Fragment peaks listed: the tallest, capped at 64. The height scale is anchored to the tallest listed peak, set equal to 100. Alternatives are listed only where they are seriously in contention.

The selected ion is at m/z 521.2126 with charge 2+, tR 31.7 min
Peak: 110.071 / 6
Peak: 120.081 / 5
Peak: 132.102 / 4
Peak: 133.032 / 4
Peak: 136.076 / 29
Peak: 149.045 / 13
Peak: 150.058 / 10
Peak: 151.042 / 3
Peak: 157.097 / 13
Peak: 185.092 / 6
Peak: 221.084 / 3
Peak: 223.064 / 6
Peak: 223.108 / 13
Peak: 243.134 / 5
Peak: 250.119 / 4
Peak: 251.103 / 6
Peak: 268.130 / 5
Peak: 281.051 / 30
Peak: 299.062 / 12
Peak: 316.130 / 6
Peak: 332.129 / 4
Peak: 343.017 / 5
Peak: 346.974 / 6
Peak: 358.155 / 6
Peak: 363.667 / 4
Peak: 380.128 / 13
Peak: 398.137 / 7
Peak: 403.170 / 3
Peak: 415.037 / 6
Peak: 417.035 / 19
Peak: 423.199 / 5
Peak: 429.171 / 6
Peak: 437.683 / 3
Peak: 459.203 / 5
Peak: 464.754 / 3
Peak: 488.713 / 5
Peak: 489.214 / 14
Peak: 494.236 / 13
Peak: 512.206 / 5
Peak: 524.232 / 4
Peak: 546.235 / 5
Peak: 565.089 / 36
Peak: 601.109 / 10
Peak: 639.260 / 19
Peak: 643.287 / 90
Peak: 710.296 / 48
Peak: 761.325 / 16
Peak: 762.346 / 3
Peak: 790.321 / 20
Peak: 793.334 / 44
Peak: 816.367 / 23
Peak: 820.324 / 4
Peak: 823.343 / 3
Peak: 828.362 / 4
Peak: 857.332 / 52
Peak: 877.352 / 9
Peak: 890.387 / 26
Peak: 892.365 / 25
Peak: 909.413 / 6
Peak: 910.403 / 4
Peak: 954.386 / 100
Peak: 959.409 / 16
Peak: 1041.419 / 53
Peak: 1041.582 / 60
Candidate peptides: {"SPM(+15.99)ADRSMM": "near certain"}
Molecular formula: C39H68N12O15S3
Calculated mass: 1040.4089 Da
Share of listed intensity explained: 46%
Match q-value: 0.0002
Protein match: Protein SON (SON, P18583)
Organism: Homo sapiens
Residues the ladder does not order: R6-S7
Matched peaks:
* 150.058 = y1 +M
* 524.232 = y4 +RSM
* 639.260 = y5 +D
* 710.296 = y6 +A
* 857.332 = y7 +M(+15.99)
* 429.171 = y7^2
* 954.386 = y8 +P
* 185.092 = b2 +SP
* 332.129 = b3 +M(+15.99)
* 761.325 = b7
* 892.365 = b8 +M
* 793.334 = y7-64
* 890.387 = y8-64
* 268.130 = b3-64
* 828.362 = b8-64
* 437.683 = b8-18^2
* 157.097 = a2
* 489.214 = precursor-64^2
* 512.206 = precursor-18^2
* 1041.419 = precursor
Probable second peptide in the scan: YSM(+15.99)PSTHAM (2+), giving b2 251.103, y3 358.155, b3 398.137, y4 459.203, y5 546.235, y6 643.287, y7 790.321, y8 877.352

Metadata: Taxon: Homo sapiens. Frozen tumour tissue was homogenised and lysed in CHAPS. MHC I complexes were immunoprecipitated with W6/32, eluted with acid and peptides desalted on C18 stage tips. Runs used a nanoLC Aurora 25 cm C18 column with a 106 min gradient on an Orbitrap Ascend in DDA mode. Recorded for this sample: material: primary tumor tissue (colon); clinical group: colorectal adenocarcinoma; extract: HLA class I peptides (W6/32 immunoprecipitation). Digestion: none; peptides measured without protease treatment. The measurements were made on Orbitrap Ascend.